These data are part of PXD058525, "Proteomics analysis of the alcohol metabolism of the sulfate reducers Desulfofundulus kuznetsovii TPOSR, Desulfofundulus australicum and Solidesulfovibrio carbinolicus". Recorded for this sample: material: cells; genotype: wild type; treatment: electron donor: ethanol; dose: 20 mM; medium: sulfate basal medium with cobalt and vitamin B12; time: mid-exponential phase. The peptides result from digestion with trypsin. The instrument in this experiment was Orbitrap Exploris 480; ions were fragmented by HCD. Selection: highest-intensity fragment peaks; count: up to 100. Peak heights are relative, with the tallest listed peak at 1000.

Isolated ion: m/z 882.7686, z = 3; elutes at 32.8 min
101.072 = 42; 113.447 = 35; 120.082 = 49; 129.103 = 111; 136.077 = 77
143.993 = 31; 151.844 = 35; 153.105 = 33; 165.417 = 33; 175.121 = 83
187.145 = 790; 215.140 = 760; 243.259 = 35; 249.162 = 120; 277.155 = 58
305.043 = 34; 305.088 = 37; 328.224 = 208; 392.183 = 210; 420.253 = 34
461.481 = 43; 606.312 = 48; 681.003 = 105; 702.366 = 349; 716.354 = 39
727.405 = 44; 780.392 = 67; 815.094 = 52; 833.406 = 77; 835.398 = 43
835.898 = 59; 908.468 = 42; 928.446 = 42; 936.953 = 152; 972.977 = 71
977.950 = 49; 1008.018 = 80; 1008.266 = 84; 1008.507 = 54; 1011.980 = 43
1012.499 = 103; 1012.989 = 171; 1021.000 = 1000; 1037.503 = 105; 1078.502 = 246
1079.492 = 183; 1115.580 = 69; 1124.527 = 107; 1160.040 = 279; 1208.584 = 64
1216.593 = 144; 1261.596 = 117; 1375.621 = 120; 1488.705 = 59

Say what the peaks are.
175.121 (y1 +R); 702.366 (y6); 833.406 (y7 +M); 1037.503 (y9 +GF); 1124.527 (y10 +S); 1261.596 (y11 +H); 1375.621 (y12 +N); 1488.705 (y13 +L); 780.392 (y14++ +A); 936.953 (y17++ +GQQ); 1021.000 (y19++ +PA); 1078.502 (y20++ +D); 1160.040 (y21++ +Y); 1216.593 (y22++ +I); 215.140 (b2 +TI); 328.224 (b3 +I); 606.312 (b5 +YD); 972.977 (b18++); 835.398 (y15-H2O++); 835.898 (y15-NH3++); 928.446 (y17-NH3++); 1011.980 (y19-H2O++); 1012.499 (b19-H2O++); 1012.989 (b19-NH3++); 187.145 (a2); 249.162 (int(IY-CO)); 277.155 (int(IY)); 392.183 (int(IYD)); 101.072 (Imm-Q); 120.082 (Imm-F); 136.077 (Imm-Y)

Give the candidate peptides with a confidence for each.
TIIYDPAGQQALNHSGFMPGEMLR (confidence 99%)

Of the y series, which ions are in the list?
y1, y6, y7, y9, y10, y11, y12, y13, y14, y17, y19, y20, y21 and y22.

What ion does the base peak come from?
The peak at m/z 1021.000 belongs to y19++, i.e. the last 19 residues (PAGQQALNHSGFMPGEMLR), charge 2+.